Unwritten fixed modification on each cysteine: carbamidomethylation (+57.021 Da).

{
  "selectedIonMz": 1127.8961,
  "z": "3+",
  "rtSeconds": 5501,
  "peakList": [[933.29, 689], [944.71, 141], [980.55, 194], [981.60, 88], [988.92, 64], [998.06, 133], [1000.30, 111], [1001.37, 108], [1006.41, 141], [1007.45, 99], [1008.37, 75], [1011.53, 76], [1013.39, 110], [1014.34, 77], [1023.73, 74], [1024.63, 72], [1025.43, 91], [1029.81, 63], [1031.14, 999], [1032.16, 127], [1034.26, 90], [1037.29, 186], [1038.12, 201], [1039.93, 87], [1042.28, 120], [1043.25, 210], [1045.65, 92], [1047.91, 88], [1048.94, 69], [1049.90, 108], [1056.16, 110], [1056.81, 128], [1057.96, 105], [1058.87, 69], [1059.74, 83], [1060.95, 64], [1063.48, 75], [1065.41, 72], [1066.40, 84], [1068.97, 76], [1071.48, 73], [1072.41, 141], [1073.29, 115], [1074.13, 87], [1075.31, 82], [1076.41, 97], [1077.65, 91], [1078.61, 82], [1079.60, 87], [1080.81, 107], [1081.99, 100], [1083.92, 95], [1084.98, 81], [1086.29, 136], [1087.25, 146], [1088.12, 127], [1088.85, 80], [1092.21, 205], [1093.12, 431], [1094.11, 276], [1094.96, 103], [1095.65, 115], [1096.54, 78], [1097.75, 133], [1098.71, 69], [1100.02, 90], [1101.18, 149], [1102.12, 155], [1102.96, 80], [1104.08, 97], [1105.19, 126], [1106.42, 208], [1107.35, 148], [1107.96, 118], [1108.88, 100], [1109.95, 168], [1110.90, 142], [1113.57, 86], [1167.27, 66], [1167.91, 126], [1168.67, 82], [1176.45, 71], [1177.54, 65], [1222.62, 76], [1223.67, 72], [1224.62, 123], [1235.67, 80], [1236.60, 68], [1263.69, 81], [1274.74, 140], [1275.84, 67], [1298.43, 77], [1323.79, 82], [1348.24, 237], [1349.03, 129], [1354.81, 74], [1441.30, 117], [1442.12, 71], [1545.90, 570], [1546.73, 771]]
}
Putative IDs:
#1 QYPLGQFTLLFNPWNRDDAVFLQNEAER (confidence 0.90)
PTMs: none
Elemental formula: C155H225N41O45
Calculated monoisotopic mass: 3380.6578 Da
Precursor mass error: +2.6 ppm
Explained intensity: 17%
Cleavages seen: 5 of 27
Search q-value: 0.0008
Order not fixed by the main ion series: Q1-Y2, P3-Q6, F7-N12, P13-D18, A19-V20, F21-R28
Annotated peaks: y26+++ 1031.14; y26++ 1545.90; y22++ 1348.24; y16++ 980.55; y8 1006.41; y8 isotope 1007.45; y10 1176.45; y10 isotope 1177.54

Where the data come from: Protein digestion was performed with trypsin. MS/MS fragmentation: CID. Fragment masses are of low resolution, good to about 0.5 m/z.